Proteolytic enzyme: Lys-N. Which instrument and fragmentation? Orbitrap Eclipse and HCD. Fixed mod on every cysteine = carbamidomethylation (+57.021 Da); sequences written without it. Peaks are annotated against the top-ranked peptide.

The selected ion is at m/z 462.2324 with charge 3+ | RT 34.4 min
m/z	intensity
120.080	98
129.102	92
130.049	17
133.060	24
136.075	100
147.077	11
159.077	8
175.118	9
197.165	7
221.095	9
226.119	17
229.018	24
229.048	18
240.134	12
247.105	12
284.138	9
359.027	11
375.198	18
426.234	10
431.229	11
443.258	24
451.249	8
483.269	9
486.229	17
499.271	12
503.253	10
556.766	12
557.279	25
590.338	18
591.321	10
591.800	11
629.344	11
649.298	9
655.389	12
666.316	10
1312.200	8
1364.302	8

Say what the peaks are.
{"y1+ +N": 133.06, "y2+ +N": 247.11, "y3+ +K": 375.20, "y4+ +Q": 503.25, "y5+ +Y": 666.32, "b4+": 443.26, "b5+ +F": 590.34, "y4-NH3+": 486.23, "y5-NH3+": 649.30, "b2-NH3+": 226.12, "b4-NH3+": 426.23, "imm F": 120.08, "imm Y": 136.08}

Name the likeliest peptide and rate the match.
1. KNSLFEYQKNN (almost certain)